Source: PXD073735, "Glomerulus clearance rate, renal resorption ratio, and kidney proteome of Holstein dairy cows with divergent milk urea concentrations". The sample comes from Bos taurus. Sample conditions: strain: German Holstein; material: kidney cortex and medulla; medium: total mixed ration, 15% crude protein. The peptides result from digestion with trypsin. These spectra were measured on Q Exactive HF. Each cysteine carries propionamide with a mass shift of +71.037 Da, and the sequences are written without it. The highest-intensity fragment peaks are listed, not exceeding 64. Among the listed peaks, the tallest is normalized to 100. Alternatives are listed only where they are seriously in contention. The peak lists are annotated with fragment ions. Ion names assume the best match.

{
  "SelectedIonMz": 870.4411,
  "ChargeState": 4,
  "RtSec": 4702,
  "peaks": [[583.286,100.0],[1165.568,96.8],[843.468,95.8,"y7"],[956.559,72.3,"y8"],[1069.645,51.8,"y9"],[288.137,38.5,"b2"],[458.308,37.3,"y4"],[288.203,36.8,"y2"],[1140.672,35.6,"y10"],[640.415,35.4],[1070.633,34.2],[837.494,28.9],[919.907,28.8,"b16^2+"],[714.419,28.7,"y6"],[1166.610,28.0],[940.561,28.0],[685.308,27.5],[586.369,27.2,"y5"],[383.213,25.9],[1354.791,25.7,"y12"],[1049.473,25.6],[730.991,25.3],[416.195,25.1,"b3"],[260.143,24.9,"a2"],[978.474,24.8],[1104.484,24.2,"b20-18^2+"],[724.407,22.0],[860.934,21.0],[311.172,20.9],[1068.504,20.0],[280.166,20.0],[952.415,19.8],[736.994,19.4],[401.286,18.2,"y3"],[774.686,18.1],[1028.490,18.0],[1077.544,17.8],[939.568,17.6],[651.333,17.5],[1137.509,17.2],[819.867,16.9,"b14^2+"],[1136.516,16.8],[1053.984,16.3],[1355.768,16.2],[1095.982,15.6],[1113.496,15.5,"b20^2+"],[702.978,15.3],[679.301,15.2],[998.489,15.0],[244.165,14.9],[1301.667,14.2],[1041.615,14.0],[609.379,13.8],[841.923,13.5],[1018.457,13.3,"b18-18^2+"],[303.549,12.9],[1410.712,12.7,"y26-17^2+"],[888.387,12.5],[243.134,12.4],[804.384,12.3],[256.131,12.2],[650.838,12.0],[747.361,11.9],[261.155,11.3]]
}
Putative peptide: LCQPEGIHICDGTEAENTATLALLEQQGLIR
How sure: 99%
Chemical formula: C147H244N42O51S2
Precursor mass error: +3.5 ppm
Bonds covered: 15 of 30
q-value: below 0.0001
Order not shown by the fragments: L1-C2, P4-E14, A15-E16, N17-A19, I30-R31